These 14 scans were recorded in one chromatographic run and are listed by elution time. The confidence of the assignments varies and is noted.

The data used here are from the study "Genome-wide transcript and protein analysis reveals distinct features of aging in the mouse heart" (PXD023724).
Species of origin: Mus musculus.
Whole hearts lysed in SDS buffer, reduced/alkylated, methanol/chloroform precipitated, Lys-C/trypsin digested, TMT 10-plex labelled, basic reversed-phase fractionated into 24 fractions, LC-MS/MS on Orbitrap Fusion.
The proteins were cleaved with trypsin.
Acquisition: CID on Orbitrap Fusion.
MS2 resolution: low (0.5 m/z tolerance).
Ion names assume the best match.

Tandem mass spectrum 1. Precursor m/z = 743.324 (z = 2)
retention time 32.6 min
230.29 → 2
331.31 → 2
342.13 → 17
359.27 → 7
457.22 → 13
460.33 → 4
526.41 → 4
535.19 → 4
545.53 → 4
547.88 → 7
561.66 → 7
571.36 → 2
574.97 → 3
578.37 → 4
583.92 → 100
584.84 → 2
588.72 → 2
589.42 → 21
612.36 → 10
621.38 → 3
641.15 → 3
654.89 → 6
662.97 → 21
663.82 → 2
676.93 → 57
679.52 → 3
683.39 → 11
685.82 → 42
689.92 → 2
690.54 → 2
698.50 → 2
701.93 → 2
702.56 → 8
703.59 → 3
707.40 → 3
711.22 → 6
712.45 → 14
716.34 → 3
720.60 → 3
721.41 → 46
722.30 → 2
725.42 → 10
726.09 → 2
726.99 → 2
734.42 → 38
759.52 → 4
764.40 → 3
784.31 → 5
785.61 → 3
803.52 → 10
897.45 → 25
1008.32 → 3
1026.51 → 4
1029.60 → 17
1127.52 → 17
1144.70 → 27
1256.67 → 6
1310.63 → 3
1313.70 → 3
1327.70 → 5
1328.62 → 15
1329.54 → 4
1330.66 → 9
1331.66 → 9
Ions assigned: 331.31 a(1) | 342.13 y(3) | 359.27 b(1) | 457.22 y(4) | 460.33 b(2) | 571.36 b(3)-H2O | 589.42 b(3) | 683.39 y(6) | 702.56 b(4) | 703.59 b(4) isotope | 734.42 precursor-H2O++ | 784.31 y(7) | 785.61 b(5)-H2O | 803.52 b(5) | 897.45 y(8) | 1026.51 y(9) | 1029.60 b(7) | 1127.52 y(10) | 1144.70 b(8) | 1330.66 b(10) | 1331.66 b(10) isotope
Putative IDs:
1) [TMT6plex]-ETEITPEDGED + a sodium ion in place of a proton (+21.982 Da) (site open), strong, 90%
Taxon: Mus musculus

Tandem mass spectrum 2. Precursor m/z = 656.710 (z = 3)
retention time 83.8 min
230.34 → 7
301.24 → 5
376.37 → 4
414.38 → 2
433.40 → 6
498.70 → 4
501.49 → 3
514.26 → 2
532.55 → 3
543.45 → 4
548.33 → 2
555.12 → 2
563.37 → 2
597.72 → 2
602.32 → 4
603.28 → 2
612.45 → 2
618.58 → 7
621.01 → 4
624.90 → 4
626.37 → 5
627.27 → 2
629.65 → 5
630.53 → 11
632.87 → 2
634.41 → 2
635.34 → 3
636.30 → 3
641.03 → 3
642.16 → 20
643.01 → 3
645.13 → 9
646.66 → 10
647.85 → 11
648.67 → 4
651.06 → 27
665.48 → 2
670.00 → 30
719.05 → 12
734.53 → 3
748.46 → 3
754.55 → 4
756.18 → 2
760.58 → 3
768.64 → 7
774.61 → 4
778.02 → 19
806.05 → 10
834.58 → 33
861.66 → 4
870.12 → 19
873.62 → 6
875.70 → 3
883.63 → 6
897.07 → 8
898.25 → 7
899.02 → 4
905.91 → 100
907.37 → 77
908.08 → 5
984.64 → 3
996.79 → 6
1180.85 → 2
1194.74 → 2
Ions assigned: none made
Putative IDs: not identified

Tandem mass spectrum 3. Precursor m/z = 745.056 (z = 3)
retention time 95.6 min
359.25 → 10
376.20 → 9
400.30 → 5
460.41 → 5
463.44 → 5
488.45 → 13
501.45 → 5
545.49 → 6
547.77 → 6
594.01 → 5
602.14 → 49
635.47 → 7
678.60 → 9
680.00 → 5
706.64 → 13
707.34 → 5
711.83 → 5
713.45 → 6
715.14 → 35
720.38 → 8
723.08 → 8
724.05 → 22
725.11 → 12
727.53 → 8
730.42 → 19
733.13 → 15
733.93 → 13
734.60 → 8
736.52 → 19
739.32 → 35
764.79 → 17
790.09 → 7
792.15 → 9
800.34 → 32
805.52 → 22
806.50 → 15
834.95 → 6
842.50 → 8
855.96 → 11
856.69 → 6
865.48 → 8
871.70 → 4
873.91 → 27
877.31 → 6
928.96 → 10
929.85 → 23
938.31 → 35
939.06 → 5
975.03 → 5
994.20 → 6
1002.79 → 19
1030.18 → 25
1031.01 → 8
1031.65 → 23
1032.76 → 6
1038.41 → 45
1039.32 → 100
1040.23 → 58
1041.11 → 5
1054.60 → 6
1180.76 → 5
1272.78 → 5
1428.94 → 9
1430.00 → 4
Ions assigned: none made
Putative IDs: unknown

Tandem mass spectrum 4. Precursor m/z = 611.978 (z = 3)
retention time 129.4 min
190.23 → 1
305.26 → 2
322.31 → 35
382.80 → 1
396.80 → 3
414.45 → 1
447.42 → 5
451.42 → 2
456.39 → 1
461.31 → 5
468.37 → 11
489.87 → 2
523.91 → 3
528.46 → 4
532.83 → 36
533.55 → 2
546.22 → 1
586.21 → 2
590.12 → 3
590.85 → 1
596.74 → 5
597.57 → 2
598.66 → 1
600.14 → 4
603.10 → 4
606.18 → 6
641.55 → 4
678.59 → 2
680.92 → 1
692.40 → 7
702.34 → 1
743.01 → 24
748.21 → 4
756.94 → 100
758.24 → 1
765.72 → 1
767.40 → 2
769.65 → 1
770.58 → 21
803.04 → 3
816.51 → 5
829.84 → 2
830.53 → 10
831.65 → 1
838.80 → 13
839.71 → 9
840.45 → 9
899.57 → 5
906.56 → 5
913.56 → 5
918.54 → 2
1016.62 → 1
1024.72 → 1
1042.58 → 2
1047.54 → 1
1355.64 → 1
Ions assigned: none made
Putative IDs: no reliable match

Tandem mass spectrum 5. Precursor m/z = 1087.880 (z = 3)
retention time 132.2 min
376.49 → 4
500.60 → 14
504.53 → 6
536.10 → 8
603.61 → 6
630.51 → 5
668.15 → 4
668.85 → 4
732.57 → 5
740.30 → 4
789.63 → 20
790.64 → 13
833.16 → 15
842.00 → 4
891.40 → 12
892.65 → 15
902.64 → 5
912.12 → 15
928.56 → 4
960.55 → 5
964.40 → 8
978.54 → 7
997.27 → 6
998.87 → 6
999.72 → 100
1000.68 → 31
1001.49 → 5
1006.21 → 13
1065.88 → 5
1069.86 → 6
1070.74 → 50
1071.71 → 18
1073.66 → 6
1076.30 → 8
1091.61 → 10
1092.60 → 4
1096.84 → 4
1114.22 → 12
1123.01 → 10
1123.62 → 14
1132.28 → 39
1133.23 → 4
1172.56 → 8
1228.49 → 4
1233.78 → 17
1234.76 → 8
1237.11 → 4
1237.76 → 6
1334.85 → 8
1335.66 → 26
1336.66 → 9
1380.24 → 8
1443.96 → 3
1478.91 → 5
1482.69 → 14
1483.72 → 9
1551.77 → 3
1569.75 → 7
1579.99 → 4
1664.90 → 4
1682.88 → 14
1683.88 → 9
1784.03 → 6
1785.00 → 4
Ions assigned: 376.49 y(1) | 500.60 y(7)++ | 504.53 y(2) | 536.10 y(8)++ | 603.61 y(3) | 630.51 b(4) | 668.15 y(10)++ | 732.57 y(4) | 789.63 y(5) | 833.16 b(13)-H2O++ | 842.00 b(13)++ | 891.40 b(6) | 892.65 b(14)++ | 902.64 y(6) | 912.12 b(15)-H2O++ | 960.55 b(7)-H2O | 978.54 b(7) | 999.72 y(7) | 1000.68 y(7) isotope | 1006.21 b(17)-H2O++ | 1070.74 y(8) | 1071.71 y(8) isotope | 1073.66 b(8)-H2O | 1091.61 b(8) | 1092.60 b(8) isotope | 1123.01 b(19)-H2O++ | 1132.28 b(19)++ | 1233.78 y(9) | 1234.76 y(9) isotope | 1237.11 b(21)++ | 1334.85 y(10) | 1335.66 b(10) | 1336.66 b(10) isotope | 1443.96 b(25)++ | 1478.91 y(12) | 1482.69 b(11) | 1483.72 b(11) isotope | 1551.77 b(12)-H2O | 1569.75 b(12) | 1579.99 y(13) | 1664.90 b(13)-H2O | 1682.88 b(13) | 1683.88 b(13) isotope | 1784.03 b(14) | 1785.00 b(14) isotope
Putative IDs:
1) [TMT6plex]-VEGDTC[Carbamidomethyl]SLN[Deamidated]EFSITGSTYAPIGEVQK[TMT6plex], strong, 95%
Modified residues: a TMT 6/10/11-plex tag on the N-terminus, carbamidomethylation on C6, deamidation on N9 and a TMT 6/10/11-plex tag on K26
Molecular formula: C136[13C]8H227N31[15N]2O50S
Backbone bonds with an ion: 19 of 25
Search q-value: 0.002
Taxon: Mus musculus
Residues the ladder does not order: V1-D4, T5-C6, N9-E10, G15-S16

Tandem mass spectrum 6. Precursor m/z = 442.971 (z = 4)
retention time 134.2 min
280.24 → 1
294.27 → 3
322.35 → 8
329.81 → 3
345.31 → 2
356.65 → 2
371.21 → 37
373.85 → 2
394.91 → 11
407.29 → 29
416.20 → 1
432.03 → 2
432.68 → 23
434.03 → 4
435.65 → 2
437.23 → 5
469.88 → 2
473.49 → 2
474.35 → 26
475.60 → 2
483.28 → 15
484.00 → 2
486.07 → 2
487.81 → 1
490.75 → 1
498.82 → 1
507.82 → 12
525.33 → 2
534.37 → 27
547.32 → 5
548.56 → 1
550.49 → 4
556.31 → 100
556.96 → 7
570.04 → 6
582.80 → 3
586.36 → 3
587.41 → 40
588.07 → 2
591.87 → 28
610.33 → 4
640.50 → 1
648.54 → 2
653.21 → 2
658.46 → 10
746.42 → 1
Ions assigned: 322.35 y(2) | 345.31 b(1) | 437.23 y(3) | 474.35 b(2) | 507.82 y(8)++ | 547.32 y(9)-H2O++ | 550.49 y(4) | 556.31 y(9)++ | 587.41 b(3) | 591.87 y(10)++ | 610.33 b(9)++ | 658.46 b(4)
Putative IDs:
1) [TMT6plex]-DELAPPTLDLDFR with a calcium ion in place of two protons (+37.947 Da) (unlocalised), strong, 90%
Taxon: Mus musculus

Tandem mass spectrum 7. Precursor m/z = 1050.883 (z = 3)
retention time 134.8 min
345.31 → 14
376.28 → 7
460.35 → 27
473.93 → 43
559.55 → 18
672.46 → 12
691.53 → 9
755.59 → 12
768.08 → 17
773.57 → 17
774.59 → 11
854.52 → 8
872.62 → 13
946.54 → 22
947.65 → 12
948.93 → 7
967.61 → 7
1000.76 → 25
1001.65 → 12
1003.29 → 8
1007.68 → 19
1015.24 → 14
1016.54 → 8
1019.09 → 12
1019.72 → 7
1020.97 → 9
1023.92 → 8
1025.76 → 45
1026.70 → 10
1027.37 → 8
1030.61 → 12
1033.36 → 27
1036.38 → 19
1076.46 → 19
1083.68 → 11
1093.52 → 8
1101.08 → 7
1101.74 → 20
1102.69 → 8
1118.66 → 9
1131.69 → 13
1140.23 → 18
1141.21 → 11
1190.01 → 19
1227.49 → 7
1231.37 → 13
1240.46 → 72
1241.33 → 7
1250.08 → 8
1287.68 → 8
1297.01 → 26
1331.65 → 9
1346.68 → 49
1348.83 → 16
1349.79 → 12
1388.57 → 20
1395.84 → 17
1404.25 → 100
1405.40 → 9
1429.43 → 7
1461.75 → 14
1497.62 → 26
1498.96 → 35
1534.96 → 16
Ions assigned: 345.31 b(1) | 376.28 y(1) | 460.35 b(2) | 473.93 y(5)++ | 559.55 b(3) | 672.46 b(4) | 691.53 y(3) | 755.59 b(5)-H2O | 768.08 y(11)++ | 773.57 b(5) | 774.59 b(5) isotope | 854.52 b(6)-H2O | 872.62 b(6) | 1000.76 b(7) | 1001.65 b(7) isotope | 1025.76 y(16)++ | 1076.46 y(17)++ | 1083.68 b(8)-H2O | 1101.74 b(8) | 1102.69 b(8) isotope | 1118.66 y(7) | 1140.23 y(18)++ | 1190.01 y(19)++ | 1240.46 y(20)++ | 1287.68 y(21)-H2O++ | 1297.01 y(21)++ | 1346.68 y(22)++ | 1348.83 y(9) | 1349.79 y(9) isotope | 1388.57 b(23)++ | 1534.96 y(11)
Putative IDs:
1) [TMT6plex]-N[Deamidated]DVITVQTPAFAESVTEGDVRWEK[TMT6plex], strong, 95%
Modified residues: a TMT 6/10/11-plex tag on the N-terminus, deamidation on N1 and a TMT 6/10/11-plex tag on K24
Molecular formula: C134[13C]8H222N32[15N]2O46
Backbone bonds with an ion: 14 of 23
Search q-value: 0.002
Taxon: Mus musculus
Residues the ladder does not order: P9-E13, S14-V15, T16-E17, G18-D19, V20-R21, W22-E23

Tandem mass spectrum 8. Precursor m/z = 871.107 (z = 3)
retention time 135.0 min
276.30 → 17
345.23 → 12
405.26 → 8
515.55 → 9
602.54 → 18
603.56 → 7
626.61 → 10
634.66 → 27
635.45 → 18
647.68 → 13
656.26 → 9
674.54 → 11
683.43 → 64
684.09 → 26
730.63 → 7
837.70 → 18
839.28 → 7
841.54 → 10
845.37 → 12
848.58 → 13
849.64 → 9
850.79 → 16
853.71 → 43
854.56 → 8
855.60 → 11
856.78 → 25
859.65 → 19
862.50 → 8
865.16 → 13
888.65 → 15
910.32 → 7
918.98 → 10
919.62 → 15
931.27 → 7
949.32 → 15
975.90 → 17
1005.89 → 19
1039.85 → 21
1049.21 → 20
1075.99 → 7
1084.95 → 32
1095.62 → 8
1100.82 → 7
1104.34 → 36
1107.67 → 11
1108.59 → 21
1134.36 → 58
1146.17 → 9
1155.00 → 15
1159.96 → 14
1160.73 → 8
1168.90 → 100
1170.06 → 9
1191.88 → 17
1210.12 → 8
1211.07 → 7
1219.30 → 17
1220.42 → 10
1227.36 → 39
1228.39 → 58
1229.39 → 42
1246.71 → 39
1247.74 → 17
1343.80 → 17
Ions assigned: 276.30 y(2) | 345.23 b(1) | 405.26 y(3) | 515.55 b(3) | 602.54 b(4) | 603.56 b(4) isotope | 683.43 y(11)-H2O++ | 841.54 b(7)-H2O | 853.71 b(14)-H2O++ | 859.65 b(7) | 862.50 b(14)++ | 888.65 y(7) | 910.32 b(15)-H2O++ | 918.98 b(15)++ | 949.32 y(16)++ | 975.90 b(16)++ | 1005.89 y(17)++ | 1039.85 b(17)++ or y(8) | 1049.21 y(18)++ | 1084.95 y(19)++ | 1100.82 b(9) | 1104.34 b(18)++ | 1134.36 y(20)++ | 1159.96 b(19)-H2O++ | 1168.90 b(19)++ | 1210.12 b(20)-H2O++ | 1219.30 b(20)++ | 1343.80 b(11)
Putative IDs:
1) [TMT6plex]-DVASLGSQLQDTQELLQEETR plus a sodium ion in place of a proton (+21.982 Da), site not determined, strong, 90%
Taxon: Mus musculus

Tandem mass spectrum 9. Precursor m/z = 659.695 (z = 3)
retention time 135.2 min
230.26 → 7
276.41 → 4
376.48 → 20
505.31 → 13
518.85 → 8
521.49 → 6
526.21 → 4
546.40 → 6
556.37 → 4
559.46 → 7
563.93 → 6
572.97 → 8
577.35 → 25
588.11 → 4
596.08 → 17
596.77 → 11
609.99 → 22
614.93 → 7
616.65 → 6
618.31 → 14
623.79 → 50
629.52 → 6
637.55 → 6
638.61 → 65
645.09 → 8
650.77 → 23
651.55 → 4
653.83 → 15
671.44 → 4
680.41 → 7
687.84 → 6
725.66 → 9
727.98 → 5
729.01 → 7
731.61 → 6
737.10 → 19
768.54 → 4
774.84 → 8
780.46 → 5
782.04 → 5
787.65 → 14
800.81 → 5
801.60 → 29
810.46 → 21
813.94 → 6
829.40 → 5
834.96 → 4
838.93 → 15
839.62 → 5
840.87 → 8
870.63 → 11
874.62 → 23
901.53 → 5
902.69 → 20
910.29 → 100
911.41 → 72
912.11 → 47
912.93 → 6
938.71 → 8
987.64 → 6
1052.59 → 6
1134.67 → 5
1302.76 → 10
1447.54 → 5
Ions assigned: 376.48 y(1) | 505.31 y(2) | 614.93 b(9)-H2O++ | 616.65 y(8)++ | 618.31 y(3) or b(4) | 623.79 b(9)++ | 653.83 precursor-H2O+++ | 727.98 b(11)-H2O++ | 729.01 y(10)++ | 731.61 y(4) | 737.10 b(11)++ | 801.60 b(12)++ or y(11)-H2O++ | 810.46 y(11)++ | 838.93 y(12)++
Putative IDs:
1) [TMT6plex]-AGYPQYVSEILEK[TMT6plex], carrying a sodium ion in place of a proton (+21.982 Da) at an undetermined site, weak, 40%
2) something else, weak, 60%

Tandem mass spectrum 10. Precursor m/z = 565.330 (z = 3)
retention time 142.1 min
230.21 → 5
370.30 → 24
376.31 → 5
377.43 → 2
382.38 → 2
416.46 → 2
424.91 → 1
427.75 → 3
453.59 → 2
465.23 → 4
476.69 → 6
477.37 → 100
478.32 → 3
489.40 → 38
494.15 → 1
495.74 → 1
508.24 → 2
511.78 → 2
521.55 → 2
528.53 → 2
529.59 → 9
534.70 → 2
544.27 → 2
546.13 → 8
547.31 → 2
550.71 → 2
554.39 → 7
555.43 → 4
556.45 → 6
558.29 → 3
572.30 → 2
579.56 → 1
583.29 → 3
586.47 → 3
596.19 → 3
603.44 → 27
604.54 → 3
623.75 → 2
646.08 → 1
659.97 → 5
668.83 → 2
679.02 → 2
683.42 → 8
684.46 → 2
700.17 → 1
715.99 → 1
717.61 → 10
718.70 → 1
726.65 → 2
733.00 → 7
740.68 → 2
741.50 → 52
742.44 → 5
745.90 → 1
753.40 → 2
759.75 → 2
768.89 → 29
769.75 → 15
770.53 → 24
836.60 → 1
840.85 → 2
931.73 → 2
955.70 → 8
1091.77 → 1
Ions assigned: 376.31 y(1) | 427.75 y(5)++ | 477.37 y(6)++ | 489.40 y(2) | 529.59 b(3) | 546.13 b(8)++ | 583.29 y(8)++ | 586.47 y(3)-H2O | 603.44 b(9)++ | 659.97 b(10)++ | 683.42 y(10)++ | 717.61 y(4) | 718.70 y(4) isotope | 741.50 b(5) | 742.44 b(5) isotope
Putative IDs:
1) [TMT6plex]-VSLPDVDLDLK[TMT6plex] plus a sodium ion in place of a proton (+21.982 Da), site not determined, strong, 90%
Taxon: Mus musculus

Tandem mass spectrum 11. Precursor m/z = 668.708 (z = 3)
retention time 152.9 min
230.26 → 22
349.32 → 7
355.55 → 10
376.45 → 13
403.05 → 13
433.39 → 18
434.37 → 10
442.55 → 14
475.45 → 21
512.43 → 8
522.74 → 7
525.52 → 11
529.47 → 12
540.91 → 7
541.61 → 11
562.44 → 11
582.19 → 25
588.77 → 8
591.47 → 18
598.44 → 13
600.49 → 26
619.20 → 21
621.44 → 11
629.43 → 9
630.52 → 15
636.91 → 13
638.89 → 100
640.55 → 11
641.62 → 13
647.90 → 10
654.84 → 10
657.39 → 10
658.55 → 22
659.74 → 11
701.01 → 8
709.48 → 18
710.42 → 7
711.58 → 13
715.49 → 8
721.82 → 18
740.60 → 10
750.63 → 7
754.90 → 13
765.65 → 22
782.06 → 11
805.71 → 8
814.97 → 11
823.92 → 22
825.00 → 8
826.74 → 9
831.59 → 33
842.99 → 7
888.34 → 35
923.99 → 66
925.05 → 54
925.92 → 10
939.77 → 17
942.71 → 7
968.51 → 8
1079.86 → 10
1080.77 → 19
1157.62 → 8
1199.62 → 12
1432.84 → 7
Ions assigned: 376.45 y(1) | 442.55 b(2) | 475.45 y(2) | 529.47 b(3) | 600.49 y(8)++ | 630.52 a(4) | 640.55 b(4)-H2O | 658.55 b(4) | 659.74 b(4) isotope | 701.01 b(10)++ | 765.65 b(11)++ | 782.06 y(11)++ | 805.71 b(5) | 814.97 b(12)++ | 826.74 y(5) | 831.59 y(12)++ | 939.77 y(6) | 1199.62 y(8)
Putative IDs:
1) [TMT6plex]-LVSEFPYIEAEVK[TMT6plex] and a sodium ion in place of a proton (+21.982 Da), position not fixed by the fragments, strong, 90%
Taxon: Mus musculus

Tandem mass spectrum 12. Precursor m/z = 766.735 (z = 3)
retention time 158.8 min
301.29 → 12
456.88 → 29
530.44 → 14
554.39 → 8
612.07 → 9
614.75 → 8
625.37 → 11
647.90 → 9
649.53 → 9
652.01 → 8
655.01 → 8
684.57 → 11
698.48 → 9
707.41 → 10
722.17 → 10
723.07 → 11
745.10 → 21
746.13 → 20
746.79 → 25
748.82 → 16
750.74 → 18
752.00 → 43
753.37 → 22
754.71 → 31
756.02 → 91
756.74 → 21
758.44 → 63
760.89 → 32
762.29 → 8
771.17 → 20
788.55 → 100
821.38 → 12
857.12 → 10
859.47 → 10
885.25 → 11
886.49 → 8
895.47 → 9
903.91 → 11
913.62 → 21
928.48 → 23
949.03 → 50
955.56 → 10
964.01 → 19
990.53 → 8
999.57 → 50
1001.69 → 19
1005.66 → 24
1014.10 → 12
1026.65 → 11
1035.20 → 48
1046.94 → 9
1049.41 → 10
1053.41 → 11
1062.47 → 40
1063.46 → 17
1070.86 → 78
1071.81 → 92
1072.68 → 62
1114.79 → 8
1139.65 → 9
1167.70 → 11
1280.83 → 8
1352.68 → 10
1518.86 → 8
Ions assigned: 301.29 b(1) | 530.44 b(4) | 625.37 b(5)-H2O | 649.53 y(12)++ | 756.02 b(14)++ | 758.44 b(6) | 760.89 precursor-H2O+++ | 771.17 y(15)++ | 788.55 y(7) | 821.38 b(15)++ | 857.12 b(16)++ | 859.47 b(7) | 885.25 y(17)++ | 913.62 b(17)++ | 928.48 y(18)++ | 949.03 b(18)++ | 964.01 y(19)++ | 999.57 y(20)++ | 1001.69 b(9) | 1005.66 b(19)++ | 1026.65 y(9) | 1062.47 b(20)++ | 1114.79 b(10)
Putative IDs:
1) [TMT6plex]-AAASLDTAALSATDMALALNR, carrying a sodium ion in place of a proton (+21.982 Da) at an undetermined site, strong, 90%
Taxon: Mus musculus

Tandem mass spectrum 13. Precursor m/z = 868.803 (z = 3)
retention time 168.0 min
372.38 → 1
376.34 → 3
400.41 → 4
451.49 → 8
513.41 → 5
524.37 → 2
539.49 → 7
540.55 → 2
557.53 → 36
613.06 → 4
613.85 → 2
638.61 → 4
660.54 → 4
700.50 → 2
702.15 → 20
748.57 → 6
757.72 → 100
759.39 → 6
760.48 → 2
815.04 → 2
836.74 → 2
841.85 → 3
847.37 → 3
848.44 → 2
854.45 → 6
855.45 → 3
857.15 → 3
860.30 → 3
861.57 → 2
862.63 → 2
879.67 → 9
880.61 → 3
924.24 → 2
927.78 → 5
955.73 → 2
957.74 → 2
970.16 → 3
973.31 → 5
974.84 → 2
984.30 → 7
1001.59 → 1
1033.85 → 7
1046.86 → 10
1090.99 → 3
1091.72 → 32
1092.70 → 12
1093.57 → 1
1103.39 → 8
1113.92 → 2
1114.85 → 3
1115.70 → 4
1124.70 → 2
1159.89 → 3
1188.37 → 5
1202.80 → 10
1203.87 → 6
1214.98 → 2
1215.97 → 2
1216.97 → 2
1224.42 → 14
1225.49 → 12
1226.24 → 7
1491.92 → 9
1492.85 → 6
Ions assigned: 372.38 a(2) | 376.34 y(1) | 400.41 b(2) | 513.41 b(3) | 539.49 y(2) | 540.55 y(2) isotope | 557.53 y(7)++ | 638.61 y(3) | 660.54 b(4) | 702.15 y(10)++ | 759.39 y(11)++ | 862.63 y(5)-NH3 | 879.67 y(5) | 880.61 y(5) isotope | 927.78 b(15)++ | 957.74 b(7)-NH3 | 973.31 y(15)++ | 984.30 b(16)++ | 1033.85 b(17)++ | 1046.86 y(16)++ | 1103.39 y(17)++ | 1159.89 y(18)++ | 1202.80 b(9) | 1203.87 b(9) isotope | 1491.92 b(12) | 1492.85 b(12) isotope
Putative IDs:
1) [TMT6plex]-GLLFVTNIDSSDPDQLVYK[TMT6plex] with a sodium ion in place of a proton (+21.982 Da); the site is not settled, strong, 90%
Taxon: Mus musculus

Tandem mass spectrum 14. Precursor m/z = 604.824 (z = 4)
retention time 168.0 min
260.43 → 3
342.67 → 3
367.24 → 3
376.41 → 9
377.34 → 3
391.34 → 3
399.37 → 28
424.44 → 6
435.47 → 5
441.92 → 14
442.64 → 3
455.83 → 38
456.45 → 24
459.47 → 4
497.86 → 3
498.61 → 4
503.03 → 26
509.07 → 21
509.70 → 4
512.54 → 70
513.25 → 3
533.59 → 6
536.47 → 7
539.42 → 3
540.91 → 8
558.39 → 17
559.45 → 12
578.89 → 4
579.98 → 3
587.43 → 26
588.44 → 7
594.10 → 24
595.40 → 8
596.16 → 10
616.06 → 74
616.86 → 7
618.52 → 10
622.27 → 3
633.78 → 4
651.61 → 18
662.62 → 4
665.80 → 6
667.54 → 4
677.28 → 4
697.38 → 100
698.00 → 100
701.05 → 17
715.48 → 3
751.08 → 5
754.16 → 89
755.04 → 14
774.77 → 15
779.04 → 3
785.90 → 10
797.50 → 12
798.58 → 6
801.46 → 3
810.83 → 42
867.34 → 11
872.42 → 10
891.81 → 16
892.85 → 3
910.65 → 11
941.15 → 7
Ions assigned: 367.24 b(1) | 376.41 y(1) | 377.34 y(1) isotope | 399.37 b(5)++ | 424.44 b(2) | 455.83 b(6)++ | 509.07 y(6)++ | 512.54 b(7)++ | 536.47 y(2) | 558.39 y(7)++ | 587.43 b(3) | 588.44 b(3) isotope | 594.10 b(8)++ | 616.06 y(8)++ | 618.52 y(3)-NH3 | 651.61 b(9)++ | 697.38 y(9)++ | 701.05 b(10)++ | 754.16 y(10)++ | 774.77 b(11)++ | 797.50 b(5) | 798.58 b(5) isotope | 810.83 y(11)++ | 867.34 y(12)++ | 891.81 b(13)++ | 910.65 b(6) | 941.15 b(14)++
Putative IDs:
1) [TMT6plex]-HGYPLILYDVFPDVC[Carbamidomethyl]K[TMT6plex] and a sodium ion in place of a proton (+21.982 Da), position not fixed by the fragments, strong, 90%
Taxon: Mus musculus